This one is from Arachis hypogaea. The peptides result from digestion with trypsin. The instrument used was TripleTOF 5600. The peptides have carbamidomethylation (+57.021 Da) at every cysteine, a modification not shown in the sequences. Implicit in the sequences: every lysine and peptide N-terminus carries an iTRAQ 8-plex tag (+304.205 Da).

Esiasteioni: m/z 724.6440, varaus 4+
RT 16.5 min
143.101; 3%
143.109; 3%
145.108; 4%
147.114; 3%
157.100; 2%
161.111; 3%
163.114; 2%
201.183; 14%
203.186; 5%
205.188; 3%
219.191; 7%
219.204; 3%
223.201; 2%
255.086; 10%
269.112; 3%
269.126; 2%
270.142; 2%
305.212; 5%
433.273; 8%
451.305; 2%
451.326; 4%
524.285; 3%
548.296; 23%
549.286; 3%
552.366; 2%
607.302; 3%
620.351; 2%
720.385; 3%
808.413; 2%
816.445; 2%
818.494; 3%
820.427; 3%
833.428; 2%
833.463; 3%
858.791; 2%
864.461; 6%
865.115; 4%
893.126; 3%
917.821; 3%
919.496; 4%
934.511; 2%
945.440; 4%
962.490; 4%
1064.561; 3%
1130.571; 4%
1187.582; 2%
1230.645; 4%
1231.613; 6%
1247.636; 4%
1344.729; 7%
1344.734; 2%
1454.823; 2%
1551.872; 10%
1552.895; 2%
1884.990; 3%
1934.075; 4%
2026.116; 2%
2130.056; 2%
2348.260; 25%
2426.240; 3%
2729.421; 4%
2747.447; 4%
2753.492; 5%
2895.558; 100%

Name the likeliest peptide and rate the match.
QDEREPATLPSSLRPTFNTK (99%)

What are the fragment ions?
2895.558 [prec], 2348.260 [y(18)], 548.296 [b(2)], 1551.872 [y(11)], 433.273 [b(1)], 1344.729 [b(9)], 1231.613 [b(8)], 305.212 [intact tag], 1934.075 [y(15)], 945.440 [b(5)-NH3], 962.490 [b(5)], 1130.571 [b(7)], 451.326 [y(1)], 607.302 [b(8)-H2O^2], 720.385 [prec-NH3^4], 1884.990 [b(14)], 934.511 [b(14)-NH3^2], 552.366 [y(2)], 270.142 [int(PAT)], 1454.823 [y(10)], 808.413 [b(12)^2], 833.428 [b(4)]

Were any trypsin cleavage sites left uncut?
1: after R4.

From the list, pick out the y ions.
y1, y2, y10, y11, y15 and y18.

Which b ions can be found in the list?
b1, b2, b4, b5, b7, b8, b9, b12 and b14.